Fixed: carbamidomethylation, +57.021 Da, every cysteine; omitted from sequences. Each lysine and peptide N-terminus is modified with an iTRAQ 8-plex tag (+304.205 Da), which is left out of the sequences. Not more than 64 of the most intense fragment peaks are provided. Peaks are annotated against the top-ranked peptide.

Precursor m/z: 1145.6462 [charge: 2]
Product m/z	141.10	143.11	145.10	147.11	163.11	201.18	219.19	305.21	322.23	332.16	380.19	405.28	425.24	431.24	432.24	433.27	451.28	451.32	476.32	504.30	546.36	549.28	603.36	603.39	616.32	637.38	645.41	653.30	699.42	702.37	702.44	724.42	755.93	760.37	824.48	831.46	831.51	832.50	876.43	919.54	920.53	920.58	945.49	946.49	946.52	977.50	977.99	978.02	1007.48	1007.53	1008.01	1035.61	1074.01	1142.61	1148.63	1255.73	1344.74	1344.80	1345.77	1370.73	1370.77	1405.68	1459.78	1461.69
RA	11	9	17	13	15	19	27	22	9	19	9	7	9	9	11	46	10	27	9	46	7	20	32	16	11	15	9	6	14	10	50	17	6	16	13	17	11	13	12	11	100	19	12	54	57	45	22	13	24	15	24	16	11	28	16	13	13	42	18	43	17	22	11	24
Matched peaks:
451.32,y1 +K
637.38,y3 +GE
724.42,y4 +S
920.53,y6 +PV
1148.63,y8 +ID
1344.74,y10 +PV
1459.78,y11 +D
433.27,b1 +Q
504.30,b2 +A
603.36,b3 +V
702.44,b4 +V
946.52,b6 +ED
1142.61,b8 +PV
1255.73,b9 +I
1370.73,b10 +D
405.28,a1
476.32,a2
425.24,internal-DPVI
Call: QAVVEDPVIDPVSGEK, 0.99
Modified residues: only the fixed ones | Precursor error: +4.4 ppm | Share of listed intensity explained: 41% | Bond coverage: 12 of 15 | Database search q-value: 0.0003 | Protein match: V-type proton ATPase subunit a (Ahy_A03g016325, A0A445E2W3) | Residues: 230-245 | Organism: Arachis hypogaea | Observed mass: 2289.278 Da | Order not fixed by the main ion series: P7-V8, P11-V12, G14-E15

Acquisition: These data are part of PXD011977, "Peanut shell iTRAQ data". Organism(s): Arachis hypogaea. Experimental condition: run type: fraction series; material: shell; extract: high-pH reversed-phase peptide fraction; itraq channels: mixed treatment conditions. Peptides were produced with trypsin as the protease. Spectrometer: TripleTOF 5600.